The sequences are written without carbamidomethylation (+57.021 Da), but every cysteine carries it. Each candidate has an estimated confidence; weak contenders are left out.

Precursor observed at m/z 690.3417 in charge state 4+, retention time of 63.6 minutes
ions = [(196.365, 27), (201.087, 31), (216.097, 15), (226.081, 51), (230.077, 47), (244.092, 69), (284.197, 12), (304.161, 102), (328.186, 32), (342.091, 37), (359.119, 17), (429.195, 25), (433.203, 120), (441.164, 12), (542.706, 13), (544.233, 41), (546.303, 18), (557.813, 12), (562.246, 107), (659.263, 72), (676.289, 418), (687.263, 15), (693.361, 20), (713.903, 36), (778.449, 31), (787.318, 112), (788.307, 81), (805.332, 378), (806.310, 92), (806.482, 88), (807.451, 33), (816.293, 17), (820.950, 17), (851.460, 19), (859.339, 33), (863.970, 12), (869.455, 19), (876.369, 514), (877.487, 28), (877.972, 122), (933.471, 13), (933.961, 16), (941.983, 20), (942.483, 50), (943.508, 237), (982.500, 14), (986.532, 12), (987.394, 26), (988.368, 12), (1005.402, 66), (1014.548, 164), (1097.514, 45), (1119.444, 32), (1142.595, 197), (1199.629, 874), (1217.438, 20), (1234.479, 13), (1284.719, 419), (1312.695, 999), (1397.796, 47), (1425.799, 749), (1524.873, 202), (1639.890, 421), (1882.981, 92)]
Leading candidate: RLFEFLHAQGIIVDNEAENEEER (prob. 0.99)
Chemical formula: C120H184N34O41 | Monoisotopic mass: 2757.3358 Da | Mass error: +0.7 ppm | Intensity explained: 71% | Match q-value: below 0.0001 | Protein's organism: Sordaria macrospora | Precursor neutral mass: 2757.338 Da | Residues whose order the peaks leave open: R1-E4, L6-H7, E22-R23
Ion assignments: 1199.629 = b10, 1425.799 = b12, 876.369 = y7, 1639.890 = b14, 676.289 = y5, 805.332 = y6, 943.508 = b7, 1524.873 = b13, 1142.595 = b9, 1014.548 = b8, 433.203 = y3, 787.318 = y6-H2O, 562.246 = y4, 304.161 = y2, 1882.981 = b16, 788.307 = y6-NH3, 659.263 = y5-NH3, 244.092 = internal NE, 1005.402 = y8, 226.081 = internal NE-H2O, 230.077 = internal DN, 1397.796 = a12, 544.233 = y4-H2O, 859.339 = y7-NH3, 1119.444 = y9, 328.186 = internal IVD, 201.087 = internal EA, 987.394 = y8-H2O, 941.983 = b16++, 1217.438 = y10-NH3, 693.361 = b5, 546.303 = b4, 359.119 = internal DNE, 216.097 = internal NE-CO, 933.471 = b16-NH3++, 1234.479 = y10, 284.197 = internal GII

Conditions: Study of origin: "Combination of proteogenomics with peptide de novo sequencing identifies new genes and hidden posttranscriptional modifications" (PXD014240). organism=Sordaria macrospora. Recorded for this sample: strain: R19027 (wild type); genotype: wild type; genome: PRJNA391581; material: mycelium; time: 7 days; medium: BMM liquid medium; method: trypsin digestion, pH 8. The proteins underwent trypsin digestion.